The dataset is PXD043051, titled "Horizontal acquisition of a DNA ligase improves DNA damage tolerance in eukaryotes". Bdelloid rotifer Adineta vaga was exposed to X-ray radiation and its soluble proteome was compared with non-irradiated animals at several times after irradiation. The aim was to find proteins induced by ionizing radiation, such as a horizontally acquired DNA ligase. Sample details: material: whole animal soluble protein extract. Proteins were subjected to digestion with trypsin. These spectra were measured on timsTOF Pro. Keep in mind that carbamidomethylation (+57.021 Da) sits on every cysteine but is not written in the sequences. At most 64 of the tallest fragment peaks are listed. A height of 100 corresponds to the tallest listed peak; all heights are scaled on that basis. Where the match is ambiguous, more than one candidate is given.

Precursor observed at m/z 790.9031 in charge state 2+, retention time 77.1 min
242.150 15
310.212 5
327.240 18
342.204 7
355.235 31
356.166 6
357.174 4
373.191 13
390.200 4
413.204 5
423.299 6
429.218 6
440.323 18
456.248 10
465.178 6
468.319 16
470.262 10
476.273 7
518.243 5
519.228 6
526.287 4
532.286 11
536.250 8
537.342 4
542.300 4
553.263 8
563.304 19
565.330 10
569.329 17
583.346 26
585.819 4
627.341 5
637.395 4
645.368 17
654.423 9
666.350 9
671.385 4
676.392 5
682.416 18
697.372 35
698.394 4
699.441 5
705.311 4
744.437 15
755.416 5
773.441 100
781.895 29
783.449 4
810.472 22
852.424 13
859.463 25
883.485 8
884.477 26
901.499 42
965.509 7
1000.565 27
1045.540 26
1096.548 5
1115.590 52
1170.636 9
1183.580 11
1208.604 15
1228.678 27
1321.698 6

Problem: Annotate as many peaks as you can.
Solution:
532.286  y(5)
645.368  y(6) +I
744.437  y(7) +V
859.463  y(8) +D
1045.540  y(9) +W
1208.604  y(10) +Y
1321.698  y(11) +L
373.191  b(3) +QML
536.250  b(4) +Y
356.166  b(3)-NH3
518.243  b(4)-H2O
519.228  b(4)-NH3
705.311  b(5)-NH3
781.895  precursor-H2O^2
465.178  YWD internal

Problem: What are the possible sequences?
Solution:
1) QMLYWDVINGVSR - secure

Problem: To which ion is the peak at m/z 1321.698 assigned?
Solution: The ion at m/z 1321.698 is y(11), corresponding to the last 11 residues (LYWDVINGVSR), charge 1+.

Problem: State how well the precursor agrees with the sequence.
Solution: Taking 790.8981 as the calculated m/z, the error equals +6.3 ppm.